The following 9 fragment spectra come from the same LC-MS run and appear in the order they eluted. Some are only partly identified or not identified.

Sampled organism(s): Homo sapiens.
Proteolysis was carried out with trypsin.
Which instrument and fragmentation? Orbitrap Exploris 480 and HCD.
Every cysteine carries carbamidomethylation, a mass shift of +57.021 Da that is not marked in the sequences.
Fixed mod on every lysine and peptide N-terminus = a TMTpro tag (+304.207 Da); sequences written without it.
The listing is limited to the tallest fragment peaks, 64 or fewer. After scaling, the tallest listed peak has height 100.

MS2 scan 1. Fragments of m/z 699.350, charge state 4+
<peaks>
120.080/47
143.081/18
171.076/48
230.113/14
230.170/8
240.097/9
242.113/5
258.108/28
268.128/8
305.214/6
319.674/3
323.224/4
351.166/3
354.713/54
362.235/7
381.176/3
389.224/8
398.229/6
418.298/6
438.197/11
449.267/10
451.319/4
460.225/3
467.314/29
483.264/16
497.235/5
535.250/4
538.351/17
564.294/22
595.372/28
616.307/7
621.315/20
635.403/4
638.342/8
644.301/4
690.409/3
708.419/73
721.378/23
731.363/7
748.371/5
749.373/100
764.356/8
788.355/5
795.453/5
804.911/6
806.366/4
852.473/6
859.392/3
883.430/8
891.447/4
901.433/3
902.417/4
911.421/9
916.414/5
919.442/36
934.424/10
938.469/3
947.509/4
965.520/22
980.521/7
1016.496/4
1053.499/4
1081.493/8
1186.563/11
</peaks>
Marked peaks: -
Match: not identified

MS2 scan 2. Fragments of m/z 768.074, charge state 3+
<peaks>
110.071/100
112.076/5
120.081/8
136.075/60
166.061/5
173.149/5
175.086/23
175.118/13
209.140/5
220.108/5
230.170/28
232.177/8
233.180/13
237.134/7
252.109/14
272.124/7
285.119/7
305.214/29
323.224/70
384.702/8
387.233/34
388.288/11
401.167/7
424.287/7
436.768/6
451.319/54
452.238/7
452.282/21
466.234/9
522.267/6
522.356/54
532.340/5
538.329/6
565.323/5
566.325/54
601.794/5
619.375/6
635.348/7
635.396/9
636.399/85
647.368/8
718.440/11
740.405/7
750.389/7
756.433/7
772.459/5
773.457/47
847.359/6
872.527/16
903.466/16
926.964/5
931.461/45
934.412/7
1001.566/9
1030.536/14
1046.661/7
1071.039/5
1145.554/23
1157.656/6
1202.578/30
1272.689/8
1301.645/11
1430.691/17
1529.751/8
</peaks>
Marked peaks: imm H (110.071), imm F (120.081), imm Y (136.075), VH-CO internal (209.140), VH internal (237.134), HN internal (252.109), VDG internal (272.124), intact tag (305.214), y4^2 (387.233), DGVE internal (401.167), a1 (424.287), y5^2 (436.768), y1 (451.319), b1 (452.282), y2 (522.356), a2 (538.329), b2 (566.325), y3-NH3 (619.375), y3 (636.399), a3 (740.405), b3-H2O (750.389), y4-NH3 (756.433), y4 (773.457), y5 (872.527), a4 (903.466), b4 (931.461), y6 (1001.566), b5 (1030.536), b6 (1145.554), y8 (1157.656), b7 (1202.578), y9 (1272.689), b8 (1301.645), b9 (1430.691), b10 (1529.751)
Match: FNW(ox)YVDGVEVHNAK
Confidence: moderate, 75%
Lower-ranked matches: -

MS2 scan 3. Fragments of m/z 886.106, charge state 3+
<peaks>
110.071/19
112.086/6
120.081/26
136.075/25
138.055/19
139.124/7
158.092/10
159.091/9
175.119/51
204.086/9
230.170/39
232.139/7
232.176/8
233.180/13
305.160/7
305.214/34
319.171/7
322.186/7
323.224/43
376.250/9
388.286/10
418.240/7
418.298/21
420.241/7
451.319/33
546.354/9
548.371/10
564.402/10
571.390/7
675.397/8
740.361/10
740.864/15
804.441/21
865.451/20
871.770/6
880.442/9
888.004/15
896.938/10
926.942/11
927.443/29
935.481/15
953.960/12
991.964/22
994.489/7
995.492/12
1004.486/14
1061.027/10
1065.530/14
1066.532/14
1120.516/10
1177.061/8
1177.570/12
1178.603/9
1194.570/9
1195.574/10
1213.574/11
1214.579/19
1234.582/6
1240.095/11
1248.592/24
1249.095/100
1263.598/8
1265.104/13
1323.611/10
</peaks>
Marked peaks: imm R-NH3 (112.086), imm F (120.081), y1-NH3 (158.092), y1 (175.119), y2-NH3 (305.160), intact tag (305.214), y2 (322.186), b1 (418.298), b2 (546.354), b3 (675.397), y12^2 (740.361), y12^2 M+1 (740.864), b4 (804.441), y7 (865.451), precursor-NH3^3 (880.442), y15^2 (926.942), b5 (935.481), y8 (994.489), y9 (1065.530), y9 M+1 (1066.532), y10 (1194.570), y10 M+1 (1195.574), y11 (1323.611)
Match: LQEEMLQ(deam)REEAENTLQSFR
Confidence: high, 95%
Lower-ranked matches: -
Bonds covered: 13 of 18 | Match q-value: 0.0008 | Protein: Vimentin (VIM, P08670) | Location: 189-207 | Order taken from the database: L6-Q7, N13-S17

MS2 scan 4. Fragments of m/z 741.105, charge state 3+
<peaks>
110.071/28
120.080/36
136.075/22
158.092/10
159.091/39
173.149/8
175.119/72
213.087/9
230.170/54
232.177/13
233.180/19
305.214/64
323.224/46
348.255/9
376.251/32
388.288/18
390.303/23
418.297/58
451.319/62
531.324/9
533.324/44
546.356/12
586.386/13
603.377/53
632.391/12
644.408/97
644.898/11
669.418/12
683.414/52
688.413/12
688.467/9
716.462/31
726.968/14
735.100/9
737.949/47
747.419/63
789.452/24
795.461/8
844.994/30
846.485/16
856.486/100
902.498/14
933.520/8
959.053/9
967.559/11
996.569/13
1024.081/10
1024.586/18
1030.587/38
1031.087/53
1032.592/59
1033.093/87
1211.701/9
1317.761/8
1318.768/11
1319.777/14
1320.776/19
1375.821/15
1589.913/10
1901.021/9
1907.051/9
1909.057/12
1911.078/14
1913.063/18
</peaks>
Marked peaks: y1-NH3 (158.092), y1 (175.119), PD internal (213.087), intact tag (305.214), a1 (390.303), b1 (418.297), y5 (531.324), b2 (533.324), b3 (632.391), y6 (644.408), y9^2 (644.898), b7^2 (683.414), y10^2 (688.413), VSKP internal (716.462), precursor-H2O^3 (735.100), y11^2 (737.949), b4 (747.419), b9^2 (789.452), y12^2 (795.461), y13^2 (844.994), b5 (846.485), y8 (856.486), b6 (933.520), b13^2 (967.559), y10 (1375.821), y12 (1589.913)
Match: IDVDVSKPDLTAALR
Confidence: very high, 99%
Lower-ranked matches: -
Bonds covered: 11 of 14 | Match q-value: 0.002 | Protein: Vimentin (VIM, P08670) | Location: 256-270 | Order taken from the database: P8-D9, T11-A13

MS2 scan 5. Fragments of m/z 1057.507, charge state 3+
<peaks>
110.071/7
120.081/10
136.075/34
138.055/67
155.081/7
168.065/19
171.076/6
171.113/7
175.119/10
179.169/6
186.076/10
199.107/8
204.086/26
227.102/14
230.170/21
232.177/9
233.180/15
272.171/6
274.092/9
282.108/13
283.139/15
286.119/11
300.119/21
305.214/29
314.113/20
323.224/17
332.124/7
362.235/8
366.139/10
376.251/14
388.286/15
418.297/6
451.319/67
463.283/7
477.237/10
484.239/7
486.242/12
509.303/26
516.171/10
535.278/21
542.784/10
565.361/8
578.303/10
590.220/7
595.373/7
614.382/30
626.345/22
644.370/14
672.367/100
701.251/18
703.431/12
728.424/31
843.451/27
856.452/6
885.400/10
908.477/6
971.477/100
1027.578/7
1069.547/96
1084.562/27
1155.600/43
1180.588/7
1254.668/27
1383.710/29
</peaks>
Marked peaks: imm F (120.081), imm Y (136.075), PE-CO internal (199.107), PE internal (227.102), PSD-H2O internal (282.108), GQP internal (283.139), PSD internal (300.119), intact tag (305.214), b1 (362.235), y1 (451.319), b2 (509.303), y6^2 (535.278), y2 (614.382), a3 (644.370), b3 (672.367), y3 (728.424), y4 (843.451), b5 (856.452), b6 (971.477), y6 (1069.547), b7 (1084.562), y7-NH3 (1180.588)
Match: GFYPSDISVEWESN(deam)GQPEN(deam)NYK
Confidence: moderate, 75%
Lower-ranked matches: GFYPSDISVEWESNGQ(deam)PEN(deam)NYK - very low, 10%
The fragments leave the site open.
Protein: Immunoglobulin heavy constant gamma 2 (IGHG2, P01859) | Location: 250-271

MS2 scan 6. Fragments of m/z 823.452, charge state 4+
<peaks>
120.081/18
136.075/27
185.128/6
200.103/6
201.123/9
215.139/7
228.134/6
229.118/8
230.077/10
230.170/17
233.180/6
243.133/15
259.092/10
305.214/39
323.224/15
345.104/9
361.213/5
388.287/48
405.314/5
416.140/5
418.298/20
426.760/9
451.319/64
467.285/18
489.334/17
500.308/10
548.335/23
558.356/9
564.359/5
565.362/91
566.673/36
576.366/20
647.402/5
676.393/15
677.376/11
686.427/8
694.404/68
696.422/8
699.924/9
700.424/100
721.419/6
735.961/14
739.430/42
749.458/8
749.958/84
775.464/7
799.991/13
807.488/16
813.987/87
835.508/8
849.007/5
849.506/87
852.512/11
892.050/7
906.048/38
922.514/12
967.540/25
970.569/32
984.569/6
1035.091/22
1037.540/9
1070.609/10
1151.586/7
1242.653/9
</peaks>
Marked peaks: imm Y (136.075), AL internal (185.128), QA internal (200.103), LD-CO internal (201.123), LE-CO internal (215.139), VQ internal (228.134), LD internal (229.118), NN(deam) internal (230.077), LE internal (243.133), EE internal (259.092), intact tag (305.214), NN(deam)D internal (345.104), ANN(deam)D internal (416.140), b1 (418.298), y1 (451.319), b2 (489.334), y2-NH3 (548.335), b3-H2O (558.356), y2 (565.362), b3 (576.366), DKV internal (647.402), y3-H2O (676.393), y3-NH3 (677.376), y3 (694.404), b7^2 (700.424), b4-H2O (721.419), b4 (739.430), b8^2 (749.958), DKVQ internal (775.464), y4 (807.488), b9^2 (813.987), b10^2 (849.506), b5 (852.512), b11^2 (906.048), y5 (922.514), b6 (967.540), b12^2 (970.569), b13^2 (1035.091), y6 (1037.540), b14^2 (1070.609), y7 (1151.586), b17^2 (1242.653)
Match: LASYLDKVQALEEANN(deam)DLENK
Confidence: high, 90%
Lower-ranked matches: LASYLDKVQALEEAN(deam)NDLENK - very low, 5%
The fragments leave the site open.
Bonds covered: 20 of 20 | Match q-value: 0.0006 | Protein: Keratin, type I cytoskeletal 9 (KRT9, P35527) | Location: 164-184 | Order taken from the database: none

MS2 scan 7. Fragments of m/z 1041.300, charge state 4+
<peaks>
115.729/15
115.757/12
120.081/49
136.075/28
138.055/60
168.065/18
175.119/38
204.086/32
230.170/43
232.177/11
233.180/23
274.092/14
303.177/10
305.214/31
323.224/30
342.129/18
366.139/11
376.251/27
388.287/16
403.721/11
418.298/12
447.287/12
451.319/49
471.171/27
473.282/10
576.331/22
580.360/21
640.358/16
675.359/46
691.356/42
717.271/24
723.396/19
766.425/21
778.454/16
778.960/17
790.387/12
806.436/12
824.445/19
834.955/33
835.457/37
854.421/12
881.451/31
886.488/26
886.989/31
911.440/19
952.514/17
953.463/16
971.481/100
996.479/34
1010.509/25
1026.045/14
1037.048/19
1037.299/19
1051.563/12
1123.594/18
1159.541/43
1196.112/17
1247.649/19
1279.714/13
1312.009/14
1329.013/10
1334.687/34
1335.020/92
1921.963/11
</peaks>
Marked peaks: imm F (120.081), imm Y (136.075), y1 (175.119), y2 (303.177), intact tag (305.214), b1 (376.251), b2 (447.287), y4 (473.282), b3 (576.331), y9^2 (640.358), y6 (675.359), b4 (691.356), b9^2 (778.454), b9^2 M+1 (778.960), y7 (790.387), y12^2 (834.955), y12^2 M+1 (835.457), b5 (854.421), b11^2 (886.488), b11^2 M+1 (886.989), b6 (911.440), b7 (1010.509), b8 (1123.594), y9 (1279.714)
Match: AAEDYGVIKTDMFQTVDLFEGKDMAAVQR as its M+1 isotope
Confidence: high, 90%
Lower-ranked matches: -
Bonds covered: 17 of 28 | Protein: Transgelin (TAGLN, Q01995) | Location: 100-128 | Order taken from the database: T10-D11, M12-D17, L18-E20, G21-K22, M24-A25, A26-V27

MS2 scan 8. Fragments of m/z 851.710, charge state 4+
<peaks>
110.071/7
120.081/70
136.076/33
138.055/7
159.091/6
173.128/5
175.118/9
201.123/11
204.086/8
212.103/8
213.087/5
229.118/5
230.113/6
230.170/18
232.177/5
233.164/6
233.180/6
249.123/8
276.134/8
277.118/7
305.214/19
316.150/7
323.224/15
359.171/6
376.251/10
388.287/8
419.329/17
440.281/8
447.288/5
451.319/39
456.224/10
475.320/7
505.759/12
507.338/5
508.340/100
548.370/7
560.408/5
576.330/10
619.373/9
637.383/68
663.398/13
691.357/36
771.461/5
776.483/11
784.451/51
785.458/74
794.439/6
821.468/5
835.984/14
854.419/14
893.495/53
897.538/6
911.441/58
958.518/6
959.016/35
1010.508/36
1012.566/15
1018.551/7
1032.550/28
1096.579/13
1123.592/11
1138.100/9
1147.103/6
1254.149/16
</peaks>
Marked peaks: -
Match: unknown

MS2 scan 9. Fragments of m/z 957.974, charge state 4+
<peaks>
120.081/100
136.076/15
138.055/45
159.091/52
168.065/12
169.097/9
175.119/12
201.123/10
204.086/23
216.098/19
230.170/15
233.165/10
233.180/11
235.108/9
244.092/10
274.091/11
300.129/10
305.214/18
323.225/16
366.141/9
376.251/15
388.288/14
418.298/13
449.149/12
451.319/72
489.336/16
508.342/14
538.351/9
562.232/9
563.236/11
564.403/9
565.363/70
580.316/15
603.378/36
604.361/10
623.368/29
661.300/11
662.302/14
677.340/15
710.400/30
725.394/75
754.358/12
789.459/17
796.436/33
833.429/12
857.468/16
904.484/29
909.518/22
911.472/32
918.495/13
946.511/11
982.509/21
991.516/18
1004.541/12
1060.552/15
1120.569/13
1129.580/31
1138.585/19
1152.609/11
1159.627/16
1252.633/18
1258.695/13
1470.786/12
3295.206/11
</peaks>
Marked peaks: imm F (120.081), imm W (159.091), NT internal (216.098), SF internal (235.108), GQN internal (300.129), intact tag (305.214), b1 (376.251), y1 (451.319), b2 (489.336), y2 (508.342), y3 (565.363), b3 (603.378), y4 (725.394), b4 (789.459), b5 (904.484), y5 (911.472), y6 (982.509), b6 (991.516), b7-H2O (1120.569), y7 (1129.580), b7 (1138.585), b8 (1252.633)
Match: ALNWDSFNTGDCFILDLGQNIFAWCGGK as its M+1 isotope
Confidence: high, 95%
Lower-ranked matches: -
Bonds covered: 15 of 27 | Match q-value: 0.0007 | Protein: Macrophage-capping protein (CAPG, P40121) | Location: 154-181 | Order taken from the database: T9-I21